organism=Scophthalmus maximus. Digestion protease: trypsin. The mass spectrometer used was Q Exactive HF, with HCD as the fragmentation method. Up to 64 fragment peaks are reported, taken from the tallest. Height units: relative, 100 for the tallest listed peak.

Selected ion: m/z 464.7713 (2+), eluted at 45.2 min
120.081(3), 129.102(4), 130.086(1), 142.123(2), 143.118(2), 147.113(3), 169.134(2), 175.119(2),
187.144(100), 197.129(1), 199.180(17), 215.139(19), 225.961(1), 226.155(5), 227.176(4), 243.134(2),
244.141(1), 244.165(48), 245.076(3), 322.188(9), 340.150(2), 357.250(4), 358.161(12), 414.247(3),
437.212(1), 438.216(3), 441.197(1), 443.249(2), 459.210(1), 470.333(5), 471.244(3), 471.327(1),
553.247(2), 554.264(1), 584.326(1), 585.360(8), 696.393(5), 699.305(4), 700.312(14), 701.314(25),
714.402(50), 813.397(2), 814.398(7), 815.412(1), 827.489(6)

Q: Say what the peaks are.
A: y1 +K at 147.113, y2 +P at 244.165, y3 +L at 357.250, y4 +L at 470.333, y5 +D at 585.360, y6 +E at 714.402, y7 +L at 827.489, y7 2+ at 414.247, b2 +TL at 215.139, b4 +ED at 459.210, y1-H2O at 129.102, y1-NH3 at 130.086, y2-H2O at 226.155, y6-H2O at 696.393, b2-H2O at 197.129, b4-H2O at 441.197, a2 at 187.144, LL-CO internal at 199.180, LL internal at 227.176, LE internal at 243.134, ED internal at 245.076, LED-H2O internal at 340.150, LED internal at 358.161, LEDL internal at 471.244

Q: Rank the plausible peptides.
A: TLEDLLPK
Estimated confidence: 99%

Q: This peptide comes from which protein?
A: Putative prosaposin-like isoform 2 (SMAX5B_003661, A0A2U9CF06), residues 155 to 162 (shared; other genes: 1).

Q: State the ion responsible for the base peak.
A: Ion: a2. m/z: 187.144. Corresponds to the first 2 residues (TL), charge 1+, minus CO.